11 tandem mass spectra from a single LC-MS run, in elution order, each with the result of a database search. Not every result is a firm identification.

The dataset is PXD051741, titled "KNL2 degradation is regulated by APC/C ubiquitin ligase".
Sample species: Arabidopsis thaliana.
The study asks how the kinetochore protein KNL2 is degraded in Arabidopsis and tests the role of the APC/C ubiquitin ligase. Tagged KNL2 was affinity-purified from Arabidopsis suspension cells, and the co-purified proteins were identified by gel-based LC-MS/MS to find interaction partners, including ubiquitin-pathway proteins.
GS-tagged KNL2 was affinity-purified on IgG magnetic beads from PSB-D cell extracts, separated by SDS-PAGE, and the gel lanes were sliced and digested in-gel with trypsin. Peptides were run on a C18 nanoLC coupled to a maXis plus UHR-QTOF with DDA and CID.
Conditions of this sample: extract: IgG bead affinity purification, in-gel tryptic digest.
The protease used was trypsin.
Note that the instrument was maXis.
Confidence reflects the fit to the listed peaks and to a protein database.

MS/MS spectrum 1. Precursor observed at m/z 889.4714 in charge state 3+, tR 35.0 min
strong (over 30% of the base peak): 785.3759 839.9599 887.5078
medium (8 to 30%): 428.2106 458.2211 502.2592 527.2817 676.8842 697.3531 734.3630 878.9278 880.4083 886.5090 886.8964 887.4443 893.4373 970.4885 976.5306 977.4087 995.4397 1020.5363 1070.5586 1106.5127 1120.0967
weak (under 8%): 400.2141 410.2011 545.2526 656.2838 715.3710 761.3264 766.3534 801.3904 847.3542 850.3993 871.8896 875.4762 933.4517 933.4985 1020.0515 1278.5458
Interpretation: AAADVVTSSSVPQTPPAVVKPSQSQSK
Confidence: 60%
Fragment matches: [(676.8842, "y13++"), (839.9599, "y16++"), (976.5306, "y19++"), (1020.0515, "y20++"), (1070.5586, "y21++"), (1120.0967, "y22++"), (428.2106, "b5"), (527.2817, "b6"), (715.3710, "b8"), (410.2011, "b5-H2O"), (697.3531, "b8-H2O"), (970.4885, "b11-H2O")]
Apparently also in the isolation window: EGSLASESSFPGEPSGNK/2 at m/z 890.40, with b5 458.2211, y5 502.2592, b6 545.2526, b8 761.3264, y8 785.3759, y11 1106.5127, b13 1278.5458

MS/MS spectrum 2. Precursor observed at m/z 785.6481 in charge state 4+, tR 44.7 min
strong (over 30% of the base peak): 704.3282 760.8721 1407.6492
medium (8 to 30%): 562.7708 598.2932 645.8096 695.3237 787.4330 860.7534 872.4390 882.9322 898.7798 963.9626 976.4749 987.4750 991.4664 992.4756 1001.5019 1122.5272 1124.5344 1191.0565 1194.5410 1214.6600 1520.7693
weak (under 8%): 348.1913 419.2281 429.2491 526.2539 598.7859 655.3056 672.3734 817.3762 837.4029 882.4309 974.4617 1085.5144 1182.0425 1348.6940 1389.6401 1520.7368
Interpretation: VLSFIAKPDNAGYGSVIPDAHDAESHSLTK
Confidence: 90%
Fragment matches: [(672.3734, "y6"), (872.4390, "y8"), (987.4750, "y9"), (1124.5344, "y10"), (562.7708, "y10++"), (598.2932, "y11++"), (1407.6492, "y13"), (704.3282, "y13++"), (1520.7368, "y14"), (760.8721, "y14++"), (882.4309, "y17++"), (963.9626, "y18++"), (992.4756, "y19++"), (1191.0565, "y23++"), (860.7534, "y25+++"), (976.4749, "y28+++"), (1520.7693, "b15"), (1389.6401, "y13-H2O"), (695.3237, "y13-H2O++"), (1182.0425, "y23-H2O++"), (429.2491, "b4-H2O"), (348.1913, "int(LSF)"), (419.2281, "int(SFIA)")]

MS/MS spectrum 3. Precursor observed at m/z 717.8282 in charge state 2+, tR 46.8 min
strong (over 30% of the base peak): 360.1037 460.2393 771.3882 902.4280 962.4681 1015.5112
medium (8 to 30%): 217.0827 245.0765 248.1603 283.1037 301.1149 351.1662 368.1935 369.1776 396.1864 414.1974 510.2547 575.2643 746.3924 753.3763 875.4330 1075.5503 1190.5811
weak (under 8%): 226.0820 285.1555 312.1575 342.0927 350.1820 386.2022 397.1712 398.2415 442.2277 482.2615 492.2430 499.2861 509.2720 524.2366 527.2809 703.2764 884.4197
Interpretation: DEDLSEEDLELK
Confidence: 90%
Fragment matches: [(746.3924, "y6"), (875.4330, "y7"), (962.4681, "y8"), (1075.5503, "y9"), (1190.5811, "y10"), (245.0765, "b2"), (360.1037, "b3"), (342.0927, "b3-H2O"), (217.0827, "a2")]

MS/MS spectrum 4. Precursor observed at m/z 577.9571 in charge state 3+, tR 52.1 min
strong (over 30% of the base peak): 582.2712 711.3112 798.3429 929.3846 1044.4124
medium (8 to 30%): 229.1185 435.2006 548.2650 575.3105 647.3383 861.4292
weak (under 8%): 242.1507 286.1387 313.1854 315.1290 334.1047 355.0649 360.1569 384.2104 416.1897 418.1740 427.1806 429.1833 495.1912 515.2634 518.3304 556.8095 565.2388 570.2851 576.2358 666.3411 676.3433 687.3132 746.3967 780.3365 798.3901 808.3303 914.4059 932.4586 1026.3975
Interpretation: AAVAAMGDLADVVGENTK
Confidence: 99%
Fragment matches: [(548.2650, "y5"), (647.3383, "y6"), (746.3967, "y7"), (861.4292, "y8"), (932.4586, "y9"), (242.1507, "b3"), (313.1854, "b4"), (515.2634, "b6"), (687.3132, "b8")]

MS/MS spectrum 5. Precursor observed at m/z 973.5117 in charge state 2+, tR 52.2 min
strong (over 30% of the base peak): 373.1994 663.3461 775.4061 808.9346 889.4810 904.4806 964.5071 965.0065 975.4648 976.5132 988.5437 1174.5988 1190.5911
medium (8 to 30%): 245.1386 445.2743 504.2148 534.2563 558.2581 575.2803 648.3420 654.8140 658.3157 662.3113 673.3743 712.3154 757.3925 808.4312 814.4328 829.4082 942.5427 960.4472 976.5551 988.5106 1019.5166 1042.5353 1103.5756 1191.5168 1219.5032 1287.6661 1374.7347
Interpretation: EVTKDQILDQLGLGSSSR
Confidence: 90%
Fragment matches: [(663.3461, "y7"), (904.4806, "y9"), (1019.5166, "y10"), (808.9346, "y15++"), (814.4328, "b7"), (1042.5353, "b9"), (964.5071, "precursor-H2O++"), (965.0065, "precursor-NH3++")]

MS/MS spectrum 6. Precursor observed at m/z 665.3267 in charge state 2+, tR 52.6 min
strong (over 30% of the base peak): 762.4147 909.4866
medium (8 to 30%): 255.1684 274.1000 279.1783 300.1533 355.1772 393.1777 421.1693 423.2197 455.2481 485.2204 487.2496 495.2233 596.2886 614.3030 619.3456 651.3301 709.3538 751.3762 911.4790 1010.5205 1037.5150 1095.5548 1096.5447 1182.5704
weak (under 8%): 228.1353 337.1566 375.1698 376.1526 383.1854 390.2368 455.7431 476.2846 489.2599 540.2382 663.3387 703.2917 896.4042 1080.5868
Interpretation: FSGEFPEFITR
Confidence: 90%
Fragment matches: [(762.4147, "y6"), (909.4866, "y7"), (455.2481, "y7++"), (1095.5548, "y9"), (1182.5704, "y10"), (421.1693, "b4"), (393.1777, "a4")]

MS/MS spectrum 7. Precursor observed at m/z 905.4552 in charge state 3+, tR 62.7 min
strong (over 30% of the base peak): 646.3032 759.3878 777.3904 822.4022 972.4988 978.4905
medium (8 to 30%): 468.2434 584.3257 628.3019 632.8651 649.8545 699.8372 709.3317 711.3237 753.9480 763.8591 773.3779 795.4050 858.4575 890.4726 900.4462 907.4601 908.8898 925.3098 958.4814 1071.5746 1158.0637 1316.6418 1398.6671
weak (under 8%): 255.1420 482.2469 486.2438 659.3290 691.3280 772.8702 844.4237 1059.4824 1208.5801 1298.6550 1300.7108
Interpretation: VTVGEVGMANEDITQVVNVIPSDAEK
Confidence: 90%
Fragment matches: [(646.3032, "y6"), (759.3878, "y7"), (858.4575, "y8"), (972.4988, "y9"), (1071.5746, "y10"), (649.8545, "y12++"), (773.3779, "b8"), (844.4237, "b9"), (628.3019, "y6-H2O"), (468.2434, "b5-H2O"), (1398.6671, "b14-H2O")]

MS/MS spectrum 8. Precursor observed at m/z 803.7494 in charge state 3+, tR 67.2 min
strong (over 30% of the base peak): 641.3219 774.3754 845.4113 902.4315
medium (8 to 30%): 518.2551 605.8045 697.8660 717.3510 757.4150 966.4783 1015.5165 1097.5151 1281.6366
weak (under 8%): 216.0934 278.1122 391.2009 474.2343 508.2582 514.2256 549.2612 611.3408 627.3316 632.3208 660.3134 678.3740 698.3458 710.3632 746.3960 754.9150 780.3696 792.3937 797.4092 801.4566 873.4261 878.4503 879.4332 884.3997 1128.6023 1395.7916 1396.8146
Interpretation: SHVVNTAWAMLALIGAGQAEVDR
Confidence: 90%
Fragment matches: [(518.2551, "y4"), (717.3510, "y6"), (774.3754, "y7"), (845.4113, "y8"), (902.4315, "y9"), (1015.5165, "y10"), (508.2582, "y10++"), (1128.6023, "y11"), (966.4783, "b9"), (1097.5151, "b10"), (549.2612, "b10++"), (605.8045, "b11++"), (1281.6366, "b12"), (641.3219, "b12++"), (697.8660, "b13++"), (632.3208, "b12-H2O++")]

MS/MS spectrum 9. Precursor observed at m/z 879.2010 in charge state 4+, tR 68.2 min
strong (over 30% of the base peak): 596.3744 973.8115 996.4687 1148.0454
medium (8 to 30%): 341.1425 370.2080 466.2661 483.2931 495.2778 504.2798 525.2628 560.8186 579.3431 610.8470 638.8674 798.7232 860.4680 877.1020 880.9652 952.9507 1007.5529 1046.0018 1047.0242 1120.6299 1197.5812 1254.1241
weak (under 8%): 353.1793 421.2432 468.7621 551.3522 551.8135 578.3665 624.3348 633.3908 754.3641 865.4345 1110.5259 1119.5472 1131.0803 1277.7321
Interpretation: QAIGLLPENALVGFVSFGTQAHVHELGFSEMSK
Confidence: 90%
Fragment matches: [(952.9507, "y17++"), (996.4687, "y18++"), (1046.0018, "y19++"), (1148.0454, "y21++"), (1197.5812, "y22++"), (798.7232, "y22+++"), (1254.1241, "y23++"), (370.2080, "b4"), (483.2931, "b5"), (596.3744, "b6"), (1007.5529, "b10"), (1120.6299, "b11"), (1110.5259, "y20-H2O++"), (353.1793, "b4-NH3"), (466.2661, "b5-NH3"), (578.3665, "b6-H2O"), (525.2628, "int(PENAL)"), (624.3348, "int(PENALV)")]

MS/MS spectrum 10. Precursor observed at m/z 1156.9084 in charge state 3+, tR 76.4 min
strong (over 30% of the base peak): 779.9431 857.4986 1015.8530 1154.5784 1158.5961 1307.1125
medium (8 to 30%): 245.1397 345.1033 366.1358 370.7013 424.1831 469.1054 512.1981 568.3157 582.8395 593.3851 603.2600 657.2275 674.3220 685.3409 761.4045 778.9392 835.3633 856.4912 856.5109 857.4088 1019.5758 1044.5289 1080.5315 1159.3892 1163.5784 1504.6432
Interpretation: FEFPTPDDKPGPPIISFSDASFGYPGGPLLFR
Confidence: 60%
Fragment matches: [(856.5109, "y8"), (1019.5758, "y9"), (1015.8530, "y29+++"), (424.1831, "b3"), (1307.1125, "b24++"), (857.4088, "y16-NH3++")]

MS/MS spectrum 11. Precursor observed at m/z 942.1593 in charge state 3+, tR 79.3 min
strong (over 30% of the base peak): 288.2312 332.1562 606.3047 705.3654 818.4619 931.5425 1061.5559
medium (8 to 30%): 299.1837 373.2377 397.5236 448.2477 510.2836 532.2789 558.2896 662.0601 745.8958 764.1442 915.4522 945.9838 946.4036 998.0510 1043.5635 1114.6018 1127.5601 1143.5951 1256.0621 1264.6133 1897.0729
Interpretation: SVLYTDSAVAGEAAGISMGLLLVGTATEK
Confidence: 60%
Fragment matches: [(448.2477, "y4"), (606.3047, "y6"), (705.3654, "y7"), (818.4619, "y8"), (931.5425, "y9"), (1264.6133, "b13")]